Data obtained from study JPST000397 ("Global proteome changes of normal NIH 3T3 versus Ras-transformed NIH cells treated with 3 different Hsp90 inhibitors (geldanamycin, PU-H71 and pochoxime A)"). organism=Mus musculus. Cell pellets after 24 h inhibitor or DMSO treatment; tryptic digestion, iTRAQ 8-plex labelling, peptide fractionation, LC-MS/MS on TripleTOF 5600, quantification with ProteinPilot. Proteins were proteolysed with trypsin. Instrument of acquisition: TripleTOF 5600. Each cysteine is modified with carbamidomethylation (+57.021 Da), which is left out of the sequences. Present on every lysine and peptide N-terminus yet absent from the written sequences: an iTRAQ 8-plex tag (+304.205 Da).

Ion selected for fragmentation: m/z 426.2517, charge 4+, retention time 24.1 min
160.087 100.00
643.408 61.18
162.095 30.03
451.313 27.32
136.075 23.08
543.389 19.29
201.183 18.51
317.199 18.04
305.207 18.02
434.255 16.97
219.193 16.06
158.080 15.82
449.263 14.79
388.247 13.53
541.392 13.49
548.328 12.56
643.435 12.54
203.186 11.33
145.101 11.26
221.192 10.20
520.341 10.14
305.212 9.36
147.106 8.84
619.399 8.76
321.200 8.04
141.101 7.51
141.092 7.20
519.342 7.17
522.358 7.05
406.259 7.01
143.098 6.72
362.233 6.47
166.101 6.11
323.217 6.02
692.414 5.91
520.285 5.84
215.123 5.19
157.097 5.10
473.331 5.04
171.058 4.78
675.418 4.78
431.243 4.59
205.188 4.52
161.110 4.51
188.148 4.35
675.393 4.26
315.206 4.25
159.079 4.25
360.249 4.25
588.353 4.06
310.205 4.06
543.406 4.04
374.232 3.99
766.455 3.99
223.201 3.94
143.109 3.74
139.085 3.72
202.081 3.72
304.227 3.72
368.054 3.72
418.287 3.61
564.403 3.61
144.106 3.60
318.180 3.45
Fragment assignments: 451.313 = y1 | 522.358 = y2 | 619.399 = y3 | 310.205 = y3(2+) | 406.259 = b1 | 519.342 = b2 | 588.353 = b3-18 | 675.393 = b4-18 | 136.075 = imm Y | 305.212 = whole tag
Shortlist: {"TLSSQYVPAK": 0.90}
Bond coverage: 5 of 9
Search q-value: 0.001
Protein match: Uveal autoantigen with coiled-coil domains and ankyrin repeats (Uaca, Q8CGB3)
Organism: Mus musculus
Observed mass: 1700.978 Da
Residues the ladder does not order: S3-V7